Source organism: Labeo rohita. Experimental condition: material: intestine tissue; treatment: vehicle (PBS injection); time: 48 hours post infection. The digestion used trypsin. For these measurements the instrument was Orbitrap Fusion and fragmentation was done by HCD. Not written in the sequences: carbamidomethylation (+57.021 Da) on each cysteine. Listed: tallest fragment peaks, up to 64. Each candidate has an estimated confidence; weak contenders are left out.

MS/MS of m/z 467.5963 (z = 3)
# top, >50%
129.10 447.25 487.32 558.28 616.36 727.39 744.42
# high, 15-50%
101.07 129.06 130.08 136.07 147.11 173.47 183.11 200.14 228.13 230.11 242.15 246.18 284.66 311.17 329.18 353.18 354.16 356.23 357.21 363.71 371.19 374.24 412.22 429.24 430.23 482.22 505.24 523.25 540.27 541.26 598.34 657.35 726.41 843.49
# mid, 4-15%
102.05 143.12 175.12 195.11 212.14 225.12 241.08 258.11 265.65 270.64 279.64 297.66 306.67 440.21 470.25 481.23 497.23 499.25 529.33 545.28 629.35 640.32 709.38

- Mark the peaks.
  147.11 y1 +K; 246.18 y2 +V; 374.24 y3 +Q; 487.32 y4 +L; 616.36 y5 +E; 744.42 y6 +Q; 200.14 b2 +KA; 329.18 b3 +E; 657.35 b6 +SQL; 129.10 y1-H2O; 130.08 y1-NH3; 356.23 y3-H2O; 357.21 y3-NH3; 726.41 y6-H2O; 727.39 y6-NH3; 363.71 y6-H2O²⁺; 183.11 b2-NH3; 311.17 b3-H2O; 640.32 b6-NH3; 629.35 a6; 353.18 int(LQE-H2O); 371.19 int(LQE); 470.25 int(ELQV); 499.25 int(QLQE); 101.07 Q immonium; 102.05 E immonium

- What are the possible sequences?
  KAESQLQELQVK - 0.99

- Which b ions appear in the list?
  b2, b3 and b6.

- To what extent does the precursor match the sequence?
  Calculation gives m/z 467.5963, hence an error of 0.0 ppm.

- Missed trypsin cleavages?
  Cleavage was missed after K1, for a total of 1.

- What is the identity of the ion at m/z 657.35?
  The ion observed at m/z 657.35 is b6. It represents the first 6 residues (KAESQL), charge 1+.